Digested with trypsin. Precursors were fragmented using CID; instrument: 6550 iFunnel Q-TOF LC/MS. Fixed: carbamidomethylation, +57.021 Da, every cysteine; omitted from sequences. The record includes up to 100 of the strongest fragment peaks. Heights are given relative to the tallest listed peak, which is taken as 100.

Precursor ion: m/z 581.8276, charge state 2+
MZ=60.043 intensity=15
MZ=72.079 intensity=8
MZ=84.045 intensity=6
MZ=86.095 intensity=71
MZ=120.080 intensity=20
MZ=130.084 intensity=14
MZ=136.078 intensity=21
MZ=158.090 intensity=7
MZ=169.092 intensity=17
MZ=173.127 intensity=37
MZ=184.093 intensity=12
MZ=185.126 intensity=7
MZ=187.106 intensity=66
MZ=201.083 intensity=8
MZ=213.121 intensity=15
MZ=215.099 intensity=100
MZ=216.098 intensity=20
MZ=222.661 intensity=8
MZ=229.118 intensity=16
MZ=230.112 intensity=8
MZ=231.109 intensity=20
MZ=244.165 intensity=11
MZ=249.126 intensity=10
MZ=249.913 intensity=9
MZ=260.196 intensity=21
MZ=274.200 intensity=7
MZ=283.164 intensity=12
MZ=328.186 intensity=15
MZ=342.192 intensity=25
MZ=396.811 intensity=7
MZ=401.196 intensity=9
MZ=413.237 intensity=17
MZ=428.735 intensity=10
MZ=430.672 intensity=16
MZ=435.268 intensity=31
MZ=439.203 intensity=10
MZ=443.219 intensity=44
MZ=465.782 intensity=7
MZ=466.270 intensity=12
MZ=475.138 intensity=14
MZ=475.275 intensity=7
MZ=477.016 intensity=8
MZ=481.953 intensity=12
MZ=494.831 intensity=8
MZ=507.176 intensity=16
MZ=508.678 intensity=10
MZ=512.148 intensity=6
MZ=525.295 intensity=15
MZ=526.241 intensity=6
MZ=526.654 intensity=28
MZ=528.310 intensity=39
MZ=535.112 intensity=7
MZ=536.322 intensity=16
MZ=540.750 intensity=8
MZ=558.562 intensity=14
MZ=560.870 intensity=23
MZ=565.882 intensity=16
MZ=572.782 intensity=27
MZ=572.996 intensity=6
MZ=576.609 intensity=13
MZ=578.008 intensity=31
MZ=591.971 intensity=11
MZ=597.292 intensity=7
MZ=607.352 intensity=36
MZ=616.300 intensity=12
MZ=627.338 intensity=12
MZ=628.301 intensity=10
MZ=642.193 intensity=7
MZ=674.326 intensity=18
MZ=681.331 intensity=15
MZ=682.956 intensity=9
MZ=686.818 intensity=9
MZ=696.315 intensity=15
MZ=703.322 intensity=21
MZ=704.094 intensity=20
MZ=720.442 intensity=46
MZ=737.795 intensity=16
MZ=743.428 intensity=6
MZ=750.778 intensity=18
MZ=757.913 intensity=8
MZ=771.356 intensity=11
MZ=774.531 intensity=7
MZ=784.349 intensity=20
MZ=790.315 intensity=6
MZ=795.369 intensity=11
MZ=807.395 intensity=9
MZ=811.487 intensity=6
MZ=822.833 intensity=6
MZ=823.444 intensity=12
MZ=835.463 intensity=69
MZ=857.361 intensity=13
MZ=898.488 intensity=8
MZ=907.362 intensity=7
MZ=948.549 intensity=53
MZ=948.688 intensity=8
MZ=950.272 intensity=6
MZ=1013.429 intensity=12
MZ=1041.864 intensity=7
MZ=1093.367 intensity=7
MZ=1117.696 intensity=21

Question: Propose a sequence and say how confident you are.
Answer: DVLDIATIFR, 0.99

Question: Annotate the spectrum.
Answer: b2 = 215.099, immonium L/I = 86.095, y7 = 835.463, a2 = 187.106, y8 = 948.549, y6 = 720.442, b4 = 443.219, y5 = 607.352, y3 = 435.268, immonium F = 120.080, int(LDIA) = 413.237, y4 = 536.322, b3 = 328.186, b8-H2O = 823.444, y8-NH3++ = 466.270, b6 = 627.338, immonium V = 72.079, y1-NH3 = 158.090, y8-H2O++ = 465.782

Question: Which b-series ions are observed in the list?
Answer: b2, b3, b4 and b6.

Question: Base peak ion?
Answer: The peak at m/z 215.099 is the ion b2, which here means the first 2 residues (DV), charge 1+.